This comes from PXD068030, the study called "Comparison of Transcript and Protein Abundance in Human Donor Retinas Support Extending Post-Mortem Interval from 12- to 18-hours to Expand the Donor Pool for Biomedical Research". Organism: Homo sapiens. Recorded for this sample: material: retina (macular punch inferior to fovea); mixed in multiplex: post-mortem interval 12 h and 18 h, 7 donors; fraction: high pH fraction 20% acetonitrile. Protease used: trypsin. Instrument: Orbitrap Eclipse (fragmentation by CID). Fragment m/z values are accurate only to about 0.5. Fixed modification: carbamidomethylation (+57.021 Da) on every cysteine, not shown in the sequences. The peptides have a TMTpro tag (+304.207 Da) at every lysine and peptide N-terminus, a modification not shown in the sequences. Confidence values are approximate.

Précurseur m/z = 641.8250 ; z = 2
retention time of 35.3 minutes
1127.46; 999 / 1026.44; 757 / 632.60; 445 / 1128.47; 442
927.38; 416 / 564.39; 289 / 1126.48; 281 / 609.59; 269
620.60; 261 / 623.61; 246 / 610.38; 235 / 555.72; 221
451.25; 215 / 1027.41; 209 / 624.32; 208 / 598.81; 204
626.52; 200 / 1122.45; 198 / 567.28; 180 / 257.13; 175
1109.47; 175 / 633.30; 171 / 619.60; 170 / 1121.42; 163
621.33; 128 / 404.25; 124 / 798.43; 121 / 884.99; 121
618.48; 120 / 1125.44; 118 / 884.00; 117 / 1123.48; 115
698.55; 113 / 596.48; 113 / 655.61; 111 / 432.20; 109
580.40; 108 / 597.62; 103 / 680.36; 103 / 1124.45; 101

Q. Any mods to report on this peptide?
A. No, none.

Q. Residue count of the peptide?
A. Number of residues: 8.

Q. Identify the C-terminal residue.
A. That is histidine (H).

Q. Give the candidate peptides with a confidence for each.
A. VYACEVTH, very high, 99%

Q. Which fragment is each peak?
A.
m/z 257.13: y2
m/z 404.25: b1
m/z 567.28: b2
m/z 798.43: b4
m/z 927.38: b5
m/z 1026.44: b6
m/z 1127.46: b7
m/z 1109.47: b7-H2O
m/z 632.60: prec-H2O^2
m/z 1027.41: b6 13C
m/z 1128.47: b7 13C

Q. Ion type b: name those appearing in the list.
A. b1, b2, b4, b5, b6 and b7.

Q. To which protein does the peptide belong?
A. Immunoglobulin kappa constant (IGKC, P01834), residues 84 to 91 (not unique: other genes encoding it, 1).

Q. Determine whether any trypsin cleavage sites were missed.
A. None were missed.